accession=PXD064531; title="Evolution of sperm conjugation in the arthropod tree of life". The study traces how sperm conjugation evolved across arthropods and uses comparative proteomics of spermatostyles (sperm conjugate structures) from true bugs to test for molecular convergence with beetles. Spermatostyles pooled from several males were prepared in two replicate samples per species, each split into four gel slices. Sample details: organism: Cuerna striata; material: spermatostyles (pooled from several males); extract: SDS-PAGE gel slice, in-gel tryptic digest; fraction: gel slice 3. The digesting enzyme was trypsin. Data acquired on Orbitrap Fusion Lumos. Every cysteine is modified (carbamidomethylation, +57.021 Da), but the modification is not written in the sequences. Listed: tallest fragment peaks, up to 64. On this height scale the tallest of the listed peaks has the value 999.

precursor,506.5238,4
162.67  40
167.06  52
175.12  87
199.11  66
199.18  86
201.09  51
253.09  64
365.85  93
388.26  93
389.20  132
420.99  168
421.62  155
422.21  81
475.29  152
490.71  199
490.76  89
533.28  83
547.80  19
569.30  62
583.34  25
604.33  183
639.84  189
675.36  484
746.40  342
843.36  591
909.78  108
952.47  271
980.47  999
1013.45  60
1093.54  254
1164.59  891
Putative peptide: HDVPSAHVHIALAAESAGLK, almost certain
Formula: C89H143N27O27; Mass error: +0.7 ppm; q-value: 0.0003; Neutral mass: 2022.066 Da; Order not fixed by the main ion series: H1-D2, V3-V8, A17-K20
Annotation:
201.09 int AE
253.09 b2
388.26 y4
422.21 b8²⁺
475.29 y5
604.33 y6
675.36 y7
746.40 y8
952.47 a9
980.47 b9
1093.54 b10
1164.59 b11